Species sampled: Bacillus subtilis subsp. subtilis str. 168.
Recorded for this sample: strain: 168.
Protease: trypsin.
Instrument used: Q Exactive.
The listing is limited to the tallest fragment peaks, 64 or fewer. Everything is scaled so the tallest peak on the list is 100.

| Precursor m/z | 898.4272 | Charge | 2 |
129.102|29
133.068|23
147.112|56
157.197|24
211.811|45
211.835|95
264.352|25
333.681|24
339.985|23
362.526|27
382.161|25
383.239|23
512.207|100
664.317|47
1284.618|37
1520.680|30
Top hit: (pyro)-QREDHIAGEITSAEEK
How sure: 0.90
Modifications: cyclisation to pyroglutamate on the N-terminus | Calculated monoisotopic mass: 1794.8384 Da | Mass error: +0.8 ppm | Explained intensity: 47% | From protein: ATP synthase subunit b (atpF, P37814) | Protein positions: 45-60 | Species: Bacillus subtilis | Observed mass: 1794.840 Da | Stretches of unproven order: Q1-D4, H5-I10, T11-E14
Identified fragments:
129.102|29 [y1-H2O]
133.068|23 [none]
147.112|56 [y1]
157.197|24 [none]
211.811|45 [none]
211.835|95 [none]
264.352|25 [none]
333.681|24 [none]
339.985|23 [none]
362.526|27 [none]
382.161|25 [none]
383.239|23 [none]
512.207|100 [b4]
664.317|47 [y6]
1284.618|37 [y12]
1520.680|30 [b14]